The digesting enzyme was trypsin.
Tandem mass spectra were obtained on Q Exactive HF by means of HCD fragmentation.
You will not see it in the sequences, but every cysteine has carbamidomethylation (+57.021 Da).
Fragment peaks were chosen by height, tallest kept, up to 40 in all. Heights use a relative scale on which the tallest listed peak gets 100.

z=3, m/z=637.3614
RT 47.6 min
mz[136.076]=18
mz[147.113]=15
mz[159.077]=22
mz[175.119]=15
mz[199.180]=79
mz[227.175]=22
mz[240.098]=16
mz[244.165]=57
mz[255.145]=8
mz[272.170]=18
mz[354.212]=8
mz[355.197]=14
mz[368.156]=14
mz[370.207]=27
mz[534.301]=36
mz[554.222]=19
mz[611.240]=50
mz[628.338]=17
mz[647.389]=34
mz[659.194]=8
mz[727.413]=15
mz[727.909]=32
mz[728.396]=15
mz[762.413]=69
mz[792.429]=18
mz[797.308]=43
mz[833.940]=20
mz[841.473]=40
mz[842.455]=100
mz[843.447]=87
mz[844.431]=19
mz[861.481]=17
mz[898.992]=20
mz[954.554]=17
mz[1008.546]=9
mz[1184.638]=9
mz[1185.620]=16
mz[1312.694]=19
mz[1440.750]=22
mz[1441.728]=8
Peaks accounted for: [(147.113, "y1 +K"), (244.165, "y2 +P"), (628.338, "y5 +QQQ"), (843.447, "y7 +SQ"), (1184.638, "y10 +DLL"), (727.413, "y12++ +IR"), (842.455, "y14++ +TE"), (898.992, "y15++ +L"), (227.175, "b2 +LL"), (841.473, "b7"), (954.554, "b8 +L"), (354.212, "y3-H2O"), (355.197, "y3-NH3"), (833.940, "y14-NH3++"), (199.180, "a2")]
Match: LLTEIRDLLSQQQQPK
Match confidence: almost certain
Molecular formula: C83H144N24O27 | Mass error: -0.5 ppm | Intensity explained: 48% | Bonds covered: 10 of 15 | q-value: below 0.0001 | Observed mass: 1909.062 Da | Order not fixed by the main ion series: T3-E4, I5-R6, S10-Q11